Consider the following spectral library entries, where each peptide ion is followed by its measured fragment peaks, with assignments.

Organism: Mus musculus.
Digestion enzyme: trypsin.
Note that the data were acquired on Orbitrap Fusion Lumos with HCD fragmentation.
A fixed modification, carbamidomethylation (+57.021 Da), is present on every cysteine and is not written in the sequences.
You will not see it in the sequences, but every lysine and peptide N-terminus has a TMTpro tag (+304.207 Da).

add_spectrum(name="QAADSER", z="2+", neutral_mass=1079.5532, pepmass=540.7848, peaks=[(149.142,3),(149.153,4),(158.092,6,"y1-NH3"),(175.119,39,"y1"),(178.265,3),(217.082,3,"internal SE"),(230.170,6),(269.125,3),(287.134,2,"y2-NH3"),(304.162,3,"y2"),(305.214,3,"tag ion"),(323.226,3),(374.167,4,"y3-NH3"),(391.194,69,"y3"),(405.279,3,"a1"),(433.273,13,"b1"),(489.193,3,"y4-NH3"),(504.311,11,"b2"),(506.220,3,"y4"),(531.777,3,"prec-H2O^2"),(575.348,9,"b3"),(577.257,3,"y5"),(648.296,8,"y6"),(690.375,35,"b4"),(759.396,3,"b5-H2O"),(777.408,6,"b5"),(833.376,2),(851.399,9),(878.458,3),(903.401,5),(905.413,4),(906.428,11),(907.415,10),(909.413,2),(920.427,29),(923.436,60),(924.441,100),(926.443,32),(951.431,4),(952.435,8)])
Confidence in the match: firm, 99%

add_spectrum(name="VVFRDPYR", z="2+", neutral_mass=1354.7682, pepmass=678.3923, peaks=[(175.119,22,"y1"),(178.257,3),(210.025,3),(230.170,8),(305.214,6,"tag ion"),(321.155,2,"y2-NH3"),(376.288,2,"a1"),(404.283,7,"b1"),(417.224,5,"y3-H2O"),(418.208,6,"y3-NH3"),(435.235,100,"y3"),(451.320,7),(461.277,4,"b5^2"),(503.351,4,"b2"),(550.262,3,"y4"),(600.341,15),(648.376,9),(657.380,4),(660.396,3),(669.878,27,"prec-NH3^2"),(692.388,3),(765.421,2),(789.496,2,"b4-NH3"),(805.473,3),(806.520,4,"b4"),(849.564,21),(904.524,12,"b5-NH3"),(905.547,4),(921.549,79,"b5"),(1042.551,5),(1138.618,3),(1139.620,5),(1153.673,5),(1181.629,8),(1195.721,2),(1196.738,3),(1198.651,5),(1198.735,3),(1199.631,8),(1200.742,4)])
Confidence in the match: firm, 99%

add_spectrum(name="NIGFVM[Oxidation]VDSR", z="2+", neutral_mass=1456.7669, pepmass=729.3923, peaks=[(158.093,3,"y1-NH3"),(175.119,10,"y1"),(178.259,6),(230.171,8),(245.125,7,"y2-NH3"),(246.133,5),(262.151,88,"y2"),(305.215,5,"tag ion"),(348.257,5),(360.152,3,"y3-NH3"),(391.263,3,"a1"),(419.258,16,"b1"),(436.255,3),(451.321,3),(502.226,3),(504.347,6,"a2"),(532.342,9,"b2"),(589.364,11,"b3"),(676.370,6),(688.880,4),(697.392,100,"prec-CH4SO^2"),(708.439,10,"a4"),(721.879,3),(736.433,18,"b4"),(807.506,12,"a5"),(835.501,13,"b5"),(862.442,8,"y8-CH4SO"),(918.536,5,"b6-CH4SO"),(975.526,6,"y9-CH4SO"),(1089.571,3),(1132.633,16,"b8-CH4SO"),(1164.614,6),(1196.632,3,"b8"),(1221.634,6),(1233.641,18),(1236.652,14),(1237.656,15),(1238.662,38),(1239.658,42),(1302.661,5)])
Confidence in the match: firm, 99%

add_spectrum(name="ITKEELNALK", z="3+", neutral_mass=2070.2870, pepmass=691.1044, peaks=[(110.071,6),(120.081,9),(136.076,7),(178.256,7),(230.170,44),(305.215,26,"tag ion"),(323.225,13),(388.288,10),(390.304,9,"a1"),(418.298,25,"b1"),(451.320,55,"y1"),(476.329,7,"b3^2"),(540.850,9,"b4^2"),(564.404,25,"y2"),(591.374,7),(605.371,24,"b5^2"),(635.442,17,"y3"),(661.913,13,"b6^2"),(685.097,6,"prec-H2O^3"),(685.432,11,"prec-NH3^3"),(718.935,29,"b7^2"),(749.486,19,"y4"),(754.453,33,"b8^2"),(810.996,10,"b9^2"),(827.508,13,"y9^2"),(862.569,10,"y5"),(884.049,10),(921.571,18),(948.581,9),(949.080,18),(956.083,23),(957.589,100),(976.581,6),(991.610,8,"y6"),(1120.659,9,"y7"),(1740.028,7),(1751.029,6),(1757.050,28),(1759.056,26),(1763.060,9)])
Confidence in the match: firm, 99%